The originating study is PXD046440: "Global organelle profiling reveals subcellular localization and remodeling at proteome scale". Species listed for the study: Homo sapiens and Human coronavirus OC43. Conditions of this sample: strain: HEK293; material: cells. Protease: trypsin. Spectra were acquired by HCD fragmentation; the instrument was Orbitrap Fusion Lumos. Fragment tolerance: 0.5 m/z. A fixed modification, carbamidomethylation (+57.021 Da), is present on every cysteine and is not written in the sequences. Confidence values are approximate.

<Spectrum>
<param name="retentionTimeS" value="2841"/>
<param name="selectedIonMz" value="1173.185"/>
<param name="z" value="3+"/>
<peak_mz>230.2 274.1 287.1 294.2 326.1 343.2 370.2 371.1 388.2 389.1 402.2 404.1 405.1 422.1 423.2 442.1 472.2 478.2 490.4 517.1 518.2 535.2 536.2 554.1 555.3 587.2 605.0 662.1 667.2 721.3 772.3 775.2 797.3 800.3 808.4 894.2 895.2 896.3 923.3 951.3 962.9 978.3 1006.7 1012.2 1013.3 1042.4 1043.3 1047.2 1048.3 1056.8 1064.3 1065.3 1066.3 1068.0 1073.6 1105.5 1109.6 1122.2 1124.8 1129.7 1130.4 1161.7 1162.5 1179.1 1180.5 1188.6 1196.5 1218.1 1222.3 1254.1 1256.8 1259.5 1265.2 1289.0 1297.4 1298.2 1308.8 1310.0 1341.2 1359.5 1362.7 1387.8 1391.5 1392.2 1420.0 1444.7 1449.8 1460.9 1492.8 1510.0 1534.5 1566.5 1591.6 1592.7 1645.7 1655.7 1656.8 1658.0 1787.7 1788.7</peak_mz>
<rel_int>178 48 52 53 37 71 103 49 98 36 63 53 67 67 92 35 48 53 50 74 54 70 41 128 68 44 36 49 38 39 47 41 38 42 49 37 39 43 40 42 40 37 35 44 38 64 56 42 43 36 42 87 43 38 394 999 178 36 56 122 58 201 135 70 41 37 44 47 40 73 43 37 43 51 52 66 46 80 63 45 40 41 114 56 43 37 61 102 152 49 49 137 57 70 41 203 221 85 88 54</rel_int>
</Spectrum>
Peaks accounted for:
- y2, 294.2
- y6, 721.3
- y7, 808.4
- y15, 1655.7
- y21++, 1161.7
- y22++, 1218.1
- y24++, 1297.4
- y26++, 1391.5
- b2, 230.2
- b3, 287.1
- b4, 388.2
- b12, 1196.5
- b21++, 1073.6
- b4-H2O, 370.2
- b11-H2O or b21-NH3++, 1065.3
- b4 isotope, 389.1
- y15 isotope, 1656.8
Sequences that fit:
#1 NDGTFSDTSSAIIPSTHMPDANSEFSSGEIQM(+15.99)K [98%]
Mods: oxidation on M32
Formula: C146H225N39O58S2
Calculated mass: 3516.5297 Da
Matched intensity: 26%
Bond coverage: 12 of 32
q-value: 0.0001
From protein: Rab11 family-interacting protein 2 (RAB11FIP2, Q7L804)
Protein positions: 176-208
Neutral mass: 3516.533 Da
Order taken from the database: N1-D2, F5-D7, T8-S9, S10-A11, I13-M18, P19-A21, N22-S26, G28-Q31, M32-K33